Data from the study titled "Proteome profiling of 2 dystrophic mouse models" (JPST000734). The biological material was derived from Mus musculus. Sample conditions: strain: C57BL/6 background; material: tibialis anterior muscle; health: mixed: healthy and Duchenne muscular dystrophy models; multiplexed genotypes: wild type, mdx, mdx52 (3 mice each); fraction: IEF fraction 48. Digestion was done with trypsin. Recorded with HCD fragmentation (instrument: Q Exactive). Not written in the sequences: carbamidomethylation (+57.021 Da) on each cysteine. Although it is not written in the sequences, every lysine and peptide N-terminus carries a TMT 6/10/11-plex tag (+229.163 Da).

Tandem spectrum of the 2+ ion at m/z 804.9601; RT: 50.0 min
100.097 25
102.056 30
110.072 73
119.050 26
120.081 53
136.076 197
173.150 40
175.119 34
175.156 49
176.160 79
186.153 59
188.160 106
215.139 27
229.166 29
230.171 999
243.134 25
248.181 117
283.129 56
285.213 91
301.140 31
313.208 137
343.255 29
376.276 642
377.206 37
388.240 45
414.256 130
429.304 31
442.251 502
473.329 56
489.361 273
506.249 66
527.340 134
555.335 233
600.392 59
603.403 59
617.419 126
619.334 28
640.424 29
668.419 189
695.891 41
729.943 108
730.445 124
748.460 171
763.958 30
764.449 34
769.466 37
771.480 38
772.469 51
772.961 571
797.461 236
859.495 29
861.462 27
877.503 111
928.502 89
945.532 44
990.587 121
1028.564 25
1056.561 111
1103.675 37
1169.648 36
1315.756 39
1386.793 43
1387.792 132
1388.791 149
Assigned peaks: 376.276 -> y1 | 489.361 -> y2 | 617.419 -> y3 | 748.460 -> y4 | 877.503 -> y5 | 990.587 -> y6 | 1103.675 -> y7 | 377.206 -> b1 | 506.249 -> b2 | 619.334 -> b3 | 861.462 -> b5 | 600.392 -> y3-NH3 | 730.445 -> y4-H2O | 859.495 -> y5-H2O | 442.251 -> b2-CH4SO | 555.335 -> b3-CH4SO | 668.419 -> b4-CH4SO | 797.461 -> b5-CH4SO | 928.502 -> b6-CH4SO | 1056.561 -> b7-CH4SO | 1169.648 -> b8-CH4SO | 772.961 -> parent-CH4SO++ | 102.056 -> E immonium | 230.171 -> intact tag
Hits:
1) M[+15.9949]EILEMQLK: confident
Modifications: oxidation on M1; Chemical formula: C65[13C]8H127N13[15N]2O20S2; Calculated mass: 1607.9032 Da; Intensity explained: 66%; Cleavages seen: 8 of 8; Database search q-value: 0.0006; Protein match: Tropomyosin alpha-4 chain (Tpm4, Q6IRU2); Residues: 105-113